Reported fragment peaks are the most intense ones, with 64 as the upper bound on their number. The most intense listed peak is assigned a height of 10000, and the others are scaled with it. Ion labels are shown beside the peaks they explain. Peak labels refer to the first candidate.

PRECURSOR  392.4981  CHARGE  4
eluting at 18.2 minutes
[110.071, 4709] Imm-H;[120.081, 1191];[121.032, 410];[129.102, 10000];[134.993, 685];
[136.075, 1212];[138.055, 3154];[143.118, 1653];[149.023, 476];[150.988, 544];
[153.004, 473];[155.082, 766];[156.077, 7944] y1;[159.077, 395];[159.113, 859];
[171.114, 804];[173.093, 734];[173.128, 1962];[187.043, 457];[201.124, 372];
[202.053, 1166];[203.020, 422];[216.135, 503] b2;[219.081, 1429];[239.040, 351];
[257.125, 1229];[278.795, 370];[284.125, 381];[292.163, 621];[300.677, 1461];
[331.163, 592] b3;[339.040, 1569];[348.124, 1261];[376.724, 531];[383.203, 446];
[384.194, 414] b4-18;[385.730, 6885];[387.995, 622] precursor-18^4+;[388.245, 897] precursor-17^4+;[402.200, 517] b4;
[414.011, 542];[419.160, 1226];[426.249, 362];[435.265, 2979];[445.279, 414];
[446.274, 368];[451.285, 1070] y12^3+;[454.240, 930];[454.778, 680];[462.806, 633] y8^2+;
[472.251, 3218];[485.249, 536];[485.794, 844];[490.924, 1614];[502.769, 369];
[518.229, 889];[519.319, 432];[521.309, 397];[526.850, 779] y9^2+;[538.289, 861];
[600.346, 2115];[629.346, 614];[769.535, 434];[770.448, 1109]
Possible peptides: {"SKDAIKKKLTGIKH": "90%"}
Mods: none
Formula: C70H127N21O19
Theoretical neutral mass: 1565.9617 Da
Precursor mass error: +1.0 ppm
Bonds covered: 6 of 13
From protein: Cofilin-1 (CFL1, P23528)
Location: 120-133
Protein's organism: Homo sapiens
Residues the ladder does not order: S1-K2, K7-K13
Probable second peptide in the scan: AM[Oxidation]EAVKQGSATVGLKSKTH, 5+, precursor 392.61. Ions: b2 219.081, y2 257.125, b3 348.124, b4 419.160, y4 472.251, b5 518.229, y5 600.346

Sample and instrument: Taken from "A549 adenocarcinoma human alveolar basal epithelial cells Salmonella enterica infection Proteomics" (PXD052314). The study covers Escherichia coli and Homo sapiens. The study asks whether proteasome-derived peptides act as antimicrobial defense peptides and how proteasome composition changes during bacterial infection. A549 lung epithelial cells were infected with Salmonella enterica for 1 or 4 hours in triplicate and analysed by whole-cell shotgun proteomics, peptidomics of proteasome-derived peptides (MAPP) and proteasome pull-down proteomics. Experimental condition: strain: A549; material: cells. No protease step here; the peptides were measured undigested. Setup: Orbitrap Exploris 480, HCD.